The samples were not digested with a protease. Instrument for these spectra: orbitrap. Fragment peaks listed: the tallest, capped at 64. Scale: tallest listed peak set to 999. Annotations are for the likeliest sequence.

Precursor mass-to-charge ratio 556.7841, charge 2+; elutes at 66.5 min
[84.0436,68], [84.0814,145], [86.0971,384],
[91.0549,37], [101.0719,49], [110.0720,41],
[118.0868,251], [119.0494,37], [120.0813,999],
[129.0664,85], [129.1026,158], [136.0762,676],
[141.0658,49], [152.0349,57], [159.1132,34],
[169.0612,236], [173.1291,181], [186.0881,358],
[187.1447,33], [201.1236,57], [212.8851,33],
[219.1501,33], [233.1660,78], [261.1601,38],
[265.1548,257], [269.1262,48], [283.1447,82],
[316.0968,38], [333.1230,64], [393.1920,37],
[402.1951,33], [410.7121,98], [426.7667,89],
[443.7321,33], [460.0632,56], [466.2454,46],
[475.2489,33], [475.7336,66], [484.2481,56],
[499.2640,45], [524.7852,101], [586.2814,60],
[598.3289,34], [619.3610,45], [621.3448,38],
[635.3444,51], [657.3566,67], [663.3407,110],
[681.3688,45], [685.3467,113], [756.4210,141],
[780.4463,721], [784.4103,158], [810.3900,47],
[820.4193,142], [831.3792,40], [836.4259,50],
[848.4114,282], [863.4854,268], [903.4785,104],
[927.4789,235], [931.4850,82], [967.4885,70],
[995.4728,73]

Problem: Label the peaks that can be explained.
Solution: 118.0868 is y1 +V, 265.1548 is y2 +F, 780.4463 is y6, 927.4789 is y7 +M[Oxidation], 186.0881 is b2 +GQ, 333.1230 is b3 +M[Oxidation], 586.2814 is b5 +PR, 685.3467 is b6 +V, 848.4114 is b7 +Y, 995.4728 is b8 +F, 863.4854 is y7-CH4SO, 169.0612 is b2-NH3, 269.1262 is b3-CH4SO, 316.0968 is b3-NH3, 621.3448 is b6-CH4SO, 784.4103 is b7-CH4SO, 831.3792 is b7-NH3, 931.4850 is b8-CH4SO, 657.3566 is a6, 820.4193 is a7, 967.4885 is a8, 524.7852 is precursor-CH4SO(2+), 84.0436 is imm. Q-NH3, 101.0719 is imm. Q, 120.0813 is imm. F, 136.0762 is imm. Y

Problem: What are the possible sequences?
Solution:
1) GQM[Oxidation]PRVYFV 99%

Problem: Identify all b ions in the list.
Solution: b2, b3, b5, b6, b7 and b8.

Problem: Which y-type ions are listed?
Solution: y1, y2, y6 and y7.